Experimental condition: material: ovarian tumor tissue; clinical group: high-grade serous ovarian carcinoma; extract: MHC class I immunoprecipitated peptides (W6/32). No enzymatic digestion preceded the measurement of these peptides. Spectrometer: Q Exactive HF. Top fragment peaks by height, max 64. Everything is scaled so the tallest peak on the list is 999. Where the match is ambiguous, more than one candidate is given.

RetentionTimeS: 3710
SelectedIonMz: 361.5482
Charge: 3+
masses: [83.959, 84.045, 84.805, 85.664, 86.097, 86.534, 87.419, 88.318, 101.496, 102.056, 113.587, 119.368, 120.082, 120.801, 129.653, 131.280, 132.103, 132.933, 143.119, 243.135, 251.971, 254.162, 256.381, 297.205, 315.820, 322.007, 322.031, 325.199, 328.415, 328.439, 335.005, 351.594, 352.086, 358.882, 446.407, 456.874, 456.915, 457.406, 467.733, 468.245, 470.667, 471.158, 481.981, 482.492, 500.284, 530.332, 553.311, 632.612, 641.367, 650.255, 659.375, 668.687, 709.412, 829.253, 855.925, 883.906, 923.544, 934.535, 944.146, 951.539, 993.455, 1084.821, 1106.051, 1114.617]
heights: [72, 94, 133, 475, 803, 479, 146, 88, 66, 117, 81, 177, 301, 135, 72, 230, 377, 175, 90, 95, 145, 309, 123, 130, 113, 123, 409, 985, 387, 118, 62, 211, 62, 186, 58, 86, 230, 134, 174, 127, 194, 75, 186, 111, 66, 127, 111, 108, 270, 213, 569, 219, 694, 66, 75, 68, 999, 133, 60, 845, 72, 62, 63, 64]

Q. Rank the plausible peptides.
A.
1) RPAVERLEL: almost certain

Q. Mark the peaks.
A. 84.045 is E-H2O immonium | 86.097 is L/I immonium | 102.056 is E immonium | 132.103 is y(1) | 243.135 is y(2)-H2O | 254.162 is b(2) | 297.205 is a(3) | 325.199 is b(3) | 530.332 is y(4) | 553.311 is b(5) | 641.367 is y(5)-H2O | 659.375 is y(5) | 709.412 is b(6) | 923.544 is a(8) | 951.539 is b(8)

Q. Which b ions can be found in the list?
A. b2, b3, b5, b6 and b8.

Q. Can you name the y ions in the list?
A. y1, y4 and y5.

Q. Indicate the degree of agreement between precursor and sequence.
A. Since the calculated m/z is 361.5487, the error works out to -1.5 ppm.